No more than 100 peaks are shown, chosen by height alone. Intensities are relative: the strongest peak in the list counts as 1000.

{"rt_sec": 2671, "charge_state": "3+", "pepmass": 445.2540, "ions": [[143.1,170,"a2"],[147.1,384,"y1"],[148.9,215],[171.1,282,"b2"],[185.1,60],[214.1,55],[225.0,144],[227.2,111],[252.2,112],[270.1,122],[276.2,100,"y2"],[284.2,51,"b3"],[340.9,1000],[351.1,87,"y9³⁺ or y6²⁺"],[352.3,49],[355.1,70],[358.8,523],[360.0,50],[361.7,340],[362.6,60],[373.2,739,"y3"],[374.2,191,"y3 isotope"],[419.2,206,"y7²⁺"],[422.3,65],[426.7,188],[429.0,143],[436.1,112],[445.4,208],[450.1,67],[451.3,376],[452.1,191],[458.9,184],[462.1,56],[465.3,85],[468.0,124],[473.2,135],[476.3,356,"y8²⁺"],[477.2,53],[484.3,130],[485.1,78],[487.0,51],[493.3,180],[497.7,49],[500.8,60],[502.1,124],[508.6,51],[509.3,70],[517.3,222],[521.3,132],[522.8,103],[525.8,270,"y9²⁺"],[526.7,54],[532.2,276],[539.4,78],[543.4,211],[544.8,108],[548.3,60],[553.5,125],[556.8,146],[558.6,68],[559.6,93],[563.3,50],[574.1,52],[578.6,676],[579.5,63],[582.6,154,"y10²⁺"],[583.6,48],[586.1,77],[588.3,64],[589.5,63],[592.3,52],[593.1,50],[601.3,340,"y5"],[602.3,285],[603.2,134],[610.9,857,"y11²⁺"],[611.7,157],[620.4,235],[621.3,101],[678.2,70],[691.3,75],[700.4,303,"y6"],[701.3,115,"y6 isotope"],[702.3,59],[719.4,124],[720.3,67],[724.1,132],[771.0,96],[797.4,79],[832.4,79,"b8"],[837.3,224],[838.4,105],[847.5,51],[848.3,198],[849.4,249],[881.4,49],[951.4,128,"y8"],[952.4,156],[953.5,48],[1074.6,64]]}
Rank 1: IGLVNHVVEPEK 0.99
Mods: none; Chemical formula: C60H100N16O18; Precursor mass error: +0.0 ppm; Intensity explained: 30%; Backbone bonds with an ion: 11 of 11; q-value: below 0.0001; Source protein: short-chain-enoyl-CoA hydratase (crt, D6GPX4); Location: 175-186

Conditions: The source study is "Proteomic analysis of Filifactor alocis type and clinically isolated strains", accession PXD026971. The sample was prepared from Filifactor alocis. Sample details: material: cells; medium: fastidious anaerobe agar; time: 3 days; extract: tryptic digest (PreOmics iST). The protease here was trypsin. Tandem mass spectra were obtained on Orbitrap Fusion by means of HCD fragmentation. Fragment tolerance: 0.5 m/z.